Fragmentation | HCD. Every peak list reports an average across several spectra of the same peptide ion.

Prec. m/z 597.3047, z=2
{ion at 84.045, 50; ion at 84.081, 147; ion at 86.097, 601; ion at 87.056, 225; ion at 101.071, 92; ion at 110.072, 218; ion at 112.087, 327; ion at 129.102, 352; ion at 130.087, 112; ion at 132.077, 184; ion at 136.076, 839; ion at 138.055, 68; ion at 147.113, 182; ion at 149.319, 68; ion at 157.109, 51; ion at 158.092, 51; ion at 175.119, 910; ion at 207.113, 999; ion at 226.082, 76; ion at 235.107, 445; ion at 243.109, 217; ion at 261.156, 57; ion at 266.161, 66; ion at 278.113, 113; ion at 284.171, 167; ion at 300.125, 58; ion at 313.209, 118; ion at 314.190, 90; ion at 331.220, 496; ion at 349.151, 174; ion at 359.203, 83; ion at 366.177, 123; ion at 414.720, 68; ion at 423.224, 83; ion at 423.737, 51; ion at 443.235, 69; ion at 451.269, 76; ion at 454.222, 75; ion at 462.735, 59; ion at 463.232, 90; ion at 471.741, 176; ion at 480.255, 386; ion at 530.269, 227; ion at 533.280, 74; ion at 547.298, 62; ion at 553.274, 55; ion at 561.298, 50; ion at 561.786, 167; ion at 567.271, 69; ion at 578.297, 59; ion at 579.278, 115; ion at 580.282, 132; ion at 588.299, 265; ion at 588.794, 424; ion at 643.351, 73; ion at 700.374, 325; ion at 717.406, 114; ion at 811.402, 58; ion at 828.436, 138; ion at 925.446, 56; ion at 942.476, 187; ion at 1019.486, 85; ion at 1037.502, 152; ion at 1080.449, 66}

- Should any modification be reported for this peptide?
  None to report.

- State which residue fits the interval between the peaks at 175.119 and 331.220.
  The match is arginine (R): gap 156.101, residue mass 156.101.

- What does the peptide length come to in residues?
  It contains 10 residues.

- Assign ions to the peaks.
  175.119 [y1 +R] | 331.220 [y2 +R] | 547.298 [y4 +SE] | 717.406 [y6 +GL] | 359.203 [y6++] | 480.255 [y8++ +NQ] | 561.786 [y9++ +Y] | 235.107 [b2 +AY] | 349.151 [b3 +N] | 1019.486 [b9] | 157.109 [y1-H2O] | 158.092 [y1-NH3] | 313.209 [y2-H2O] | 314.190 [y2-NH3] | 443.235 [y3-NH3] | 530.269 [y4-NH3] | 643.351 [y5-NH3] | 700.374 [y6-NH3] | 828.436 [y7-NH3] | 414.720 [y7-NH3++] | 942.476 [y8-NH3] | 471.741 [y8-NH3++] | 553.274 [y9-NH3++] | 207.113 [a2] | 588.299 [p-H2O++] | 588.794 [p-NH3++] | 243.109 [int NQ] | 278.113 [int YN] | 300.125 [int NQG] | 84.045 [E-H2O immonium] | 86.097 [L/I immonium] | 87.056 [N immonium] | 101.071 [Q immonium] | 112.087 [R-NH3 immonium] | 136.076 [Y immonium]

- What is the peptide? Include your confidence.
  AYNQGLSERR (confident, 99%)

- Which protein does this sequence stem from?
  Outer membrane protein A (ompA, P0A910), residues 268 to 277.